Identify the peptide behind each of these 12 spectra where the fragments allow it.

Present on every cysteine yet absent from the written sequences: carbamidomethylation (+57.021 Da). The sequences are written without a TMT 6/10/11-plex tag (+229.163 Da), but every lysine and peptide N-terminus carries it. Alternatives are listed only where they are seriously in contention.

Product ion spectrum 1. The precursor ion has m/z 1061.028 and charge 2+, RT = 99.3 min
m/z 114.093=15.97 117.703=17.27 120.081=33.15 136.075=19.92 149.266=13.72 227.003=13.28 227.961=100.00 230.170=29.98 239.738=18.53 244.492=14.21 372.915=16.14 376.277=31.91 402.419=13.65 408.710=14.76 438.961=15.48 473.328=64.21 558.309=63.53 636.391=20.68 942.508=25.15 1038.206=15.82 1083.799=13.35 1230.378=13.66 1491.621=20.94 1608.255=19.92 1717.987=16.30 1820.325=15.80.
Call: unassigned

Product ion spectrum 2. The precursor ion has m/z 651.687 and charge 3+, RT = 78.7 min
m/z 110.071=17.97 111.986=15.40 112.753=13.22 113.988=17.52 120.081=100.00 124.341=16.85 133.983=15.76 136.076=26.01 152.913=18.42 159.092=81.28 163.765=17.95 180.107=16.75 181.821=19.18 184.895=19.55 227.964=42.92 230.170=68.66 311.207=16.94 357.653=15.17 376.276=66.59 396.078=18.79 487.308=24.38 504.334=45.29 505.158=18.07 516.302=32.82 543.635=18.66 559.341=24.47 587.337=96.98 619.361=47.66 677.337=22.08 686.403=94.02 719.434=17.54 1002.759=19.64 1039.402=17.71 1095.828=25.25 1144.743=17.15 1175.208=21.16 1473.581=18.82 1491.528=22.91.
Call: GTQAVWSEFVDQK
Probability correct: 0.95
From protein: Muscle-specific protein 300 kDa (Msp300, M9MRD1); Protein positions: 1921-1933; Species: Drosophila melanogaster
Fragment matches: 120.081 immonium F; 159.092 immonium W; 230.170 cleaved tag; 376.276 y1; 487.308 y2-NH3; 504.334 y2; 516.302 b3; 559.341 a4; 587.337 b4; 619.361 y3; 686.403 b5

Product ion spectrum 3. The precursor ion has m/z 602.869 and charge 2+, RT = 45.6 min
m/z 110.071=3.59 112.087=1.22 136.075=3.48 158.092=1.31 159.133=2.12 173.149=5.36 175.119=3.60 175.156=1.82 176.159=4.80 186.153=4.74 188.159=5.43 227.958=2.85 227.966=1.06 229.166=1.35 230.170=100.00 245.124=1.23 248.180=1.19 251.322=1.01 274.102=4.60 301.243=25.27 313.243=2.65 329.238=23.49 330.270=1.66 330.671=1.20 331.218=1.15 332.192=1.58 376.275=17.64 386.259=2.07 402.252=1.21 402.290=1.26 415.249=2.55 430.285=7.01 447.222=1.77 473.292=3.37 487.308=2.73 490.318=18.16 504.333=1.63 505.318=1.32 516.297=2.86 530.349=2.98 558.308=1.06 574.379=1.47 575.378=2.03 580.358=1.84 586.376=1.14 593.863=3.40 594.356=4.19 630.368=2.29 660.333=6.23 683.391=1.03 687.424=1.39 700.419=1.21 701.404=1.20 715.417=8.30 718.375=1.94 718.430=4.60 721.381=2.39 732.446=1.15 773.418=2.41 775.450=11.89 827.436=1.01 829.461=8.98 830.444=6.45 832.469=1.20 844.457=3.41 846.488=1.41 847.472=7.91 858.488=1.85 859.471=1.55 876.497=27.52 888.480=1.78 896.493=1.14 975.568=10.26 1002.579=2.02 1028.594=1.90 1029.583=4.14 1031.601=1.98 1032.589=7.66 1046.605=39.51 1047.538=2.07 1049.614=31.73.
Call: VTGDINK
Probability correct: 0.50
Fragment matches: 230.170 cleaved tag; 274.102 internal TGD; 301.243 a1; 329.238 b1; 376.275 y1; 402.290 a2; 430.285 b2; 473.292 y2-NH3; 487.308 b3; 490.318 y2; 586.376 y3-NH3; 593.863 p-H2O 2+; 594.356 p-NH3 2+; 687.424 a5; 700.419 y4-H2O; 701.404 y4-NH3; 715.417 b5; 718.430 y4; 775.450 y5; 829.461 b6; 858.488 y6-H2O; 859.471 y6-NH3; 876.497 y6

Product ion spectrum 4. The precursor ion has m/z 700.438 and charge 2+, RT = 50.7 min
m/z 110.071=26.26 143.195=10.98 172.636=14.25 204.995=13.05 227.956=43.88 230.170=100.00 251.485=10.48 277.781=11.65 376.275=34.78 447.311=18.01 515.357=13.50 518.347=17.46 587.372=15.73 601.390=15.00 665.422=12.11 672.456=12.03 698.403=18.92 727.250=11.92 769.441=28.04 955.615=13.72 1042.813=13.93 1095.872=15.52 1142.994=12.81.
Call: QSGPVAIAAK
Probability correct: 0.95
From protein: 3-hydroxy-3-methylglutaryl-coenzyme A reductase (Hmgcr, P14773); Protein positions: 396-405; Species: Drosophila melanogaster
Fragment matches: 230.170 cleaved tag; 376.275 y1; 447.311 y2; 518.347 y3; 698.403 b5; 769.441 b6; 955.615 y8

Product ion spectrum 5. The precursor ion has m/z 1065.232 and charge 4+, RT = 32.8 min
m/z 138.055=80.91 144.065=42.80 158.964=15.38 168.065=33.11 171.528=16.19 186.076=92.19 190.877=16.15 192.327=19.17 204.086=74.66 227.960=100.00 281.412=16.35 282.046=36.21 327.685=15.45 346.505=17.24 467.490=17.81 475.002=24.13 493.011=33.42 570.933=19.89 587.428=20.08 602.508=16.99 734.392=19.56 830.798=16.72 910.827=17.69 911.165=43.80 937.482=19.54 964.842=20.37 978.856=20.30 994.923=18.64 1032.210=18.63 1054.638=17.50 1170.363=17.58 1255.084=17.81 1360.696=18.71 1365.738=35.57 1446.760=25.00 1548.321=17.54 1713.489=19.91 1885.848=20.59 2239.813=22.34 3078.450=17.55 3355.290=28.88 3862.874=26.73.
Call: unidentified

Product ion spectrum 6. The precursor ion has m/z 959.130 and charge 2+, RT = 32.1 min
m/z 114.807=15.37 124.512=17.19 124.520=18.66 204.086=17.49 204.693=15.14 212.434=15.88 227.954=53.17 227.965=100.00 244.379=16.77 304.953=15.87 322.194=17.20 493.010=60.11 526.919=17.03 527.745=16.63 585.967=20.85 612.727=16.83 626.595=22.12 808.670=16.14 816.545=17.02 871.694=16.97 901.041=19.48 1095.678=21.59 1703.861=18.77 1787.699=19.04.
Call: no peptide assigned

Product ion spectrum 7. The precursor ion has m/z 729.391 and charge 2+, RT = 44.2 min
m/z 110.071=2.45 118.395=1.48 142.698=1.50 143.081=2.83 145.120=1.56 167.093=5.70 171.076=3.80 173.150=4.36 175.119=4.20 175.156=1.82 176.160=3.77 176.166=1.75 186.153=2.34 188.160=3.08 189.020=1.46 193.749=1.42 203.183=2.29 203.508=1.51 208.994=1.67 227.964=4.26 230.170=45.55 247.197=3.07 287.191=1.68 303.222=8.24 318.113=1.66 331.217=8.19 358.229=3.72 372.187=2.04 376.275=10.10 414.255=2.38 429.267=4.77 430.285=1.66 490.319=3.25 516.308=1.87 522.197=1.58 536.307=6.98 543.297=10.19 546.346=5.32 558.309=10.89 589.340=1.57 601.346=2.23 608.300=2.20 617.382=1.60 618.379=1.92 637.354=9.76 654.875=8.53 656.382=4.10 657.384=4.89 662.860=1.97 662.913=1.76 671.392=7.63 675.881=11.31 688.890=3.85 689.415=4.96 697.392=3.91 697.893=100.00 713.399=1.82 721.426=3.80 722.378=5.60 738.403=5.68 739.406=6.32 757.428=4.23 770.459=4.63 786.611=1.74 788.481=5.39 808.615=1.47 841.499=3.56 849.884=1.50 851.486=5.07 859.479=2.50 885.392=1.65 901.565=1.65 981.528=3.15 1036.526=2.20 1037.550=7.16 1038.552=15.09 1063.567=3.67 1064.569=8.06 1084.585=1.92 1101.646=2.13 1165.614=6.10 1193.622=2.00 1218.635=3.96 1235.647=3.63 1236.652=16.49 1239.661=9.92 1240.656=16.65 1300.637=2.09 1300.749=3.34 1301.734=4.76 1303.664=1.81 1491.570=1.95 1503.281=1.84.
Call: TM(ox)ELTTCK
Probability correct: 0.90
From protein: non-specific serine/threonine protein kinase (sti, M9PI41); Protein positions: 527-534; Species: Drosophila melanogaster
Fragment matches: 230.170 cleaved tag; 303.222 a1; 331.217 b1; 376.275 y1; 414.255 b2-CH4SO; 536.307 y2; 543.297 b3-CH4SO; 637.354 y3; 656.382 b4-CH4SO; 697.392 p-CH4SO 2+; 738.403 y4; 757.428 b5-CH4SO; 851.486 y5; 1063.567 y7-CH4SO

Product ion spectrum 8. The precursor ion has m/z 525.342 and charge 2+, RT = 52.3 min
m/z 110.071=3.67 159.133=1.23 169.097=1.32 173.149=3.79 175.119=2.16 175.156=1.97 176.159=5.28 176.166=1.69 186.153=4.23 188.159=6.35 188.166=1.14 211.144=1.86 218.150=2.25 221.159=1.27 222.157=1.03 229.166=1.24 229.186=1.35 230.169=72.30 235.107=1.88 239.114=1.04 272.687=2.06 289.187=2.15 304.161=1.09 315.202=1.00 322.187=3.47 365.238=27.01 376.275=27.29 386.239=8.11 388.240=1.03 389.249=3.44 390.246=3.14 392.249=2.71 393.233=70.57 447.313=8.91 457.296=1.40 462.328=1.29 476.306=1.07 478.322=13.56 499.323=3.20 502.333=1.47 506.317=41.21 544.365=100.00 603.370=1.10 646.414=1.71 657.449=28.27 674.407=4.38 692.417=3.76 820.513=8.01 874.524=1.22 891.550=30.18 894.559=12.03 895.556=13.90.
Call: not identified

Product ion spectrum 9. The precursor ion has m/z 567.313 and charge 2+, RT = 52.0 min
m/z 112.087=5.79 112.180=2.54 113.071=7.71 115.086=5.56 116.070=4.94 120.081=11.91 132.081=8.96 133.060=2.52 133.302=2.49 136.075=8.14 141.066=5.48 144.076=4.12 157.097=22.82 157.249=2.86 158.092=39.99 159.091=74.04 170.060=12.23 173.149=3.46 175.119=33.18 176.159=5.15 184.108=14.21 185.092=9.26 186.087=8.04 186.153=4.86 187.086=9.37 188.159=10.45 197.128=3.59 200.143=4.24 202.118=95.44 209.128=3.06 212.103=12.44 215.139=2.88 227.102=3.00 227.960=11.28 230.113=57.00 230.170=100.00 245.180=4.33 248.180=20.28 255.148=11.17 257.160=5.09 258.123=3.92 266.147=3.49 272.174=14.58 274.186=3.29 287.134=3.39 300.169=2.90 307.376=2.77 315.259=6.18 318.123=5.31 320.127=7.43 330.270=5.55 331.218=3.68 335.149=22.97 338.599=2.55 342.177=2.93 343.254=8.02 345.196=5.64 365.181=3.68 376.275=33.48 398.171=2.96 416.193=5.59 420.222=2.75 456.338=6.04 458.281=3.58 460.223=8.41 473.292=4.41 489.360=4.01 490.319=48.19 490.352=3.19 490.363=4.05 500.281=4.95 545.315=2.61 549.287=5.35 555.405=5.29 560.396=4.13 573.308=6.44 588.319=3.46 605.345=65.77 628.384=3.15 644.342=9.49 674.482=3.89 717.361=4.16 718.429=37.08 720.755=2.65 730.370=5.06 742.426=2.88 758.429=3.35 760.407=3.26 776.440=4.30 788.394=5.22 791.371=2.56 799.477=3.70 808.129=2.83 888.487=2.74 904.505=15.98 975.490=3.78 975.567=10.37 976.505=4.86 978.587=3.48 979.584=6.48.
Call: unassigned

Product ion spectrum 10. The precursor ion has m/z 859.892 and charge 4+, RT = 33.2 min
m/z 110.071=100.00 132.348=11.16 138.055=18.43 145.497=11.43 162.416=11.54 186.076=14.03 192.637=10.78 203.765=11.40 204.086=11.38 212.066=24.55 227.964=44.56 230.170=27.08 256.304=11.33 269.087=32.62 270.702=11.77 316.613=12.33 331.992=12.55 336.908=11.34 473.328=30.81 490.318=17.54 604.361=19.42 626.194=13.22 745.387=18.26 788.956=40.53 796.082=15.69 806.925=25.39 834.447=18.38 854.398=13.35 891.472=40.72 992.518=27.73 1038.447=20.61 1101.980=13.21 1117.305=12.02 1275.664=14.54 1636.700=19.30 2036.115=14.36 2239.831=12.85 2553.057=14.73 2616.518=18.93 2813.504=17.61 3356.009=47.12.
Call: no peptide assigned

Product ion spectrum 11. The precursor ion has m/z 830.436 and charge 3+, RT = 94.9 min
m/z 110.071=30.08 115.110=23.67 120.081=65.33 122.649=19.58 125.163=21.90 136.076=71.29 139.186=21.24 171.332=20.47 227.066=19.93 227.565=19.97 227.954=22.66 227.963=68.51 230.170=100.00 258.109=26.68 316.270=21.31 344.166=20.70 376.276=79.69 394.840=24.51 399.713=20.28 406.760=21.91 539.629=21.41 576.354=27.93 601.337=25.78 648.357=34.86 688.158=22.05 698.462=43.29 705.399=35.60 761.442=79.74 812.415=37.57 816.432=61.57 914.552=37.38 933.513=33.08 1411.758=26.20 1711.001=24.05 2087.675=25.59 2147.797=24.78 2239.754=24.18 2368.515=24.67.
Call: unidentified

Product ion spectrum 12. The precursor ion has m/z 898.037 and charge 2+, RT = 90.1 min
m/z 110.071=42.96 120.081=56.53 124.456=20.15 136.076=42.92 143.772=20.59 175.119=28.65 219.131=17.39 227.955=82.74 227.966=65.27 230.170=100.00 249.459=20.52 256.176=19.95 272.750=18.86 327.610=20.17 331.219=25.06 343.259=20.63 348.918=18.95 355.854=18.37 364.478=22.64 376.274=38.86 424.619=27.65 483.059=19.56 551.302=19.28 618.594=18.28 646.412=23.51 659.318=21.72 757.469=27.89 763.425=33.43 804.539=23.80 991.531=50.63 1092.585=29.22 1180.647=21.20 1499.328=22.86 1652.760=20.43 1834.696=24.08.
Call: TLSTMLDTTLLK
Probability correct: 0.80
Fragment matches: 230.170 cleaved tag; 331.219 b1; 376.274 y1; 763.425 b5; 804.539 y5; 991.531 b7; 1092.585 b8

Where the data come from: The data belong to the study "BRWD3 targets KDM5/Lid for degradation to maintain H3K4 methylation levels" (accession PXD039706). Organism(s): Drosophila melanogaster. Recorded for this sample: material: embryos; time: 18-24 h after egg laying; extract: anti-HA immunoprecipitation; mixed conditions: BRWD3-HA IP and Oregon-R control IP, 3 replicates each. The proteins had been digested by trypsin. Spectra from Orbitrap Fusion, fragmentation method HCD.